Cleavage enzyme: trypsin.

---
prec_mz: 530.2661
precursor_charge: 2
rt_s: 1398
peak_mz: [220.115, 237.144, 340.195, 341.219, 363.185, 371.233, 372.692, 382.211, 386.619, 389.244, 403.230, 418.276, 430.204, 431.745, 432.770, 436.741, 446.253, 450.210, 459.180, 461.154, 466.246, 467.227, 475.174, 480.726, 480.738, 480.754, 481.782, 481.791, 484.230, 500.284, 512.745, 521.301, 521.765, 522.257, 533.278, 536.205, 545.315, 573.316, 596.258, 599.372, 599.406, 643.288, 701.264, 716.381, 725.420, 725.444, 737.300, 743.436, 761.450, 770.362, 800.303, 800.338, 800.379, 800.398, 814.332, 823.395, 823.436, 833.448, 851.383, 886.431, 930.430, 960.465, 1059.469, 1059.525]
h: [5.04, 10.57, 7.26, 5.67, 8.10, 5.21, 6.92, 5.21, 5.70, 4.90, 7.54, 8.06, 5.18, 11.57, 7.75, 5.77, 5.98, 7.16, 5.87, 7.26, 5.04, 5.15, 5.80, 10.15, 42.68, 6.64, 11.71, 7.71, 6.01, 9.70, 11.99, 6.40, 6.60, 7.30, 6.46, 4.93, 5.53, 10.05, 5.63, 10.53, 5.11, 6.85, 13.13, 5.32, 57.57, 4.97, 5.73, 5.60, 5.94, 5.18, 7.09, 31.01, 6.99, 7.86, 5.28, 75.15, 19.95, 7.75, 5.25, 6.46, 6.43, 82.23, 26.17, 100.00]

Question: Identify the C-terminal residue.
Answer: That is lysine (K).

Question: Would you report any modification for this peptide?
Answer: Yes. Mods: phosphorylation on S4.

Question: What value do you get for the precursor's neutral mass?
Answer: The neutral mass is 1058.518 Da, from (m/z − 1.00728) × 2.

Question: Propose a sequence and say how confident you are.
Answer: VHGS(+79.97)PLELK [confident]

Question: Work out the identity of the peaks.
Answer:
b4-H3PO4 363.185
y3-H2O 371.233
y3 389.244
y8-H3PO4 2+ 431.745
b4 461.154
y8 2+ 480.726
b6-H3PO4 573.316
y5 599.372
y7-H3PO4 725.420
b7 800.338
y7 823.395
y8 960.465
precursor 1059.525

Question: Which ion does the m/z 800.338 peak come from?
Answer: You are looking at b7 at m/z 800.338, which corresponds to the first 7 residues (VHGSPLE), charge 1+.

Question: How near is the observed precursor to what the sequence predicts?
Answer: The error is +1.4 ppm relative to the theoretical m/z of 530.2654.

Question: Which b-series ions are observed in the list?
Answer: b4 and b7.